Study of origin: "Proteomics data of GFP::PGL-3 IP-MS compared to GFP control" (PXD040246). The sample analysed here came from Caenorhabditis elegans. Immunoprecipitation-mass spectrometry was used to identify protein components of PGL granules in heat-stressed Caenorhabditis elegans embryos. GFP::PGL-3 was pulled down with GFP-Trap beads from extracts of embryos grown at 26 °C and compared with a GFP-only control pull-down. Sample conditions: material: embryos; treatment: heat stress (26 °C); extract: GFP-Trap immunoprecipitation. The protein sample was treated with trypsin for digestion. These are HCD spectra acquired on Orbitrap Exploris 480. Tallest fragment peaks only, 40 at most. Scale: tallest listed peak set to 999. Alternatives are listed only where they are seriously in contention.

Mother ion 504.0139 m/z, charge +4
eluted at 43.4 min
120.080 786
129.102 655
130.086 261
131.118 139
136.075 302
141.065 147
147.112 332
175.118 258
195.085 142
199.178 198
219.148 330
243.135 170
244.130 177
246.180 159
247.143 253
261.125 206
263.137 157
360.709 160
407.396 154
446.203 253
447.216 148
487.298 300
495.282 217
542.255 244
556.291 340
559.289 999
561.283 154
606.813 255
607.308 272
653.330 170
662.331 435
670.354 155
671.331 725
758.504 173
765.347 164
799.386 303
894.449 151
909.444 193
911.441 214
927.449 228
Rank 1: M(ox)IANLLETALQEKEHEK [99%]
Chemical formula: C86H145N23O30S
Mass error: +0.8 ppm
Explained intensity: 53%
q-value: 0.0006
Measured neutral mass: 2012.026 Da
Fragment annotation:
120.080 786 none
129.102 655 y1-H2O
130.086 261 y1-NH3
131.118 139 none
136.075 302 none
141.065 147 none
147.112 332 y1
175.118 258 none
195.085 142 none
199.178 198 none
219.148 330 none
243.135 170 LE internal
244.130 177 none
246.180 159 none
247.143 253 none
261.125 206 b2
263.137 157 none
360.709 160 none
407.396 154 none
446.203 253 b4
447.216 148 none
487.298 300 none
495.282 217 none
542.255 244 y4
556.291 340 y9^2
559.289 999 b5
561.283 154 none
606.813 255 y10^2
607.308 272 none
653.330 170 y5-NH3
662.331 435 y11-H2O^2
670.354 155 y5
671.331 725 y11^2
758.504 173 none
765.347 164 none
799.386 303 y6
894.449 151 none
909.444 193 y7-H2O
911.441 214 none
927.449 228 y7